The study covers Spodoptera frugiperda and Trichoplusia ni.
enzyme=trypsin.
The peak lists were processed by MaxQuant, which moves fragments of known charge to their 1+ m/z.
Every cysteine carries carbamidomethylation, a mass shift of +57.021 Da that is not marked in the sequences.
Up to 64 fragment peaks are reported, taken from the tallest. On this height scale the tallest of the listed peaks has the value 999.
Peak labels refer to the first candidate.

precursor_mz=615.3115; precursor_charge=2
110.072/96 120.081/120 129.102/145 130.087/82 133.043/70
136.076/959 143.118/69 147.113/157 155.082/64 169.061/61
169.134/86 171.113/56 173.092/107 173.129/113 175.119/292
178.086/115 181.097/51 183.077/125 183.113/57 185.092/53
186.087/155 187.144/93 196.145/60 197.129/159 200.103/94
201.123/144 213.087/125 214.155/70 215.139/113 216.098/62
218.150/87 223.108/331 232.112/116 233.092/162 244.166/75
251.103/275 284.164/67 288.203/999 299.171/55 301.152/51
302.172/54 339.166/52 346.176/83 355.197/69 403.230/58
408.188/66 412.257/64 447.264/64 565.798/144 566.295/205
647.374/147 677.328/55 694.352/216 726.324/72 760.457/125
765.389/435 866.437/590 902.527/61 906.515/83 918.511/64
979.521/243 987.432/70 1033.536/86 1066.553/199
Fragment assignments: [(136.076, "immonium Y"), (155.082, "int(TA-H2O)"), (173.092, "int(TA)"), (173.129, "int(SL-CO)"), (175.119, "y1"), (183.113, "int(SL-H2O)"), (187.144, "int(LT-CO)"), (197.129, "int(LT-H2O)"), (200.103, "int(AQ)"), (201.123, "int(SL)"), (215.139, "int(LT)"), (223.108, "a2"), (233.092, "b2-H2O"), (251.103, "b2"), (288.203, "y2"), (301.152, "int(TAQ)"), (302.172, "int(SLT)"), (339.166, "y5-NH3^2"), (346.176, "b3-H2O"), (403.230, "y3"), (566.295, "y4"), (677.328, "y5-NH3"), (694.352, "y5"), (765.389, "y6"), (866.437, "y7"), (979.521, "y8"), (1066.553, "y9")]
Rank 1: YSLTAQYDIR, almost certain, 99%
Modifications: none; Elemental formula: C55H84N14O18; Matched intensity: 65%; Bonds covered: 9 of 9; Neutral mass: 1228.608 Da; Residues whose order the peaks leave open: none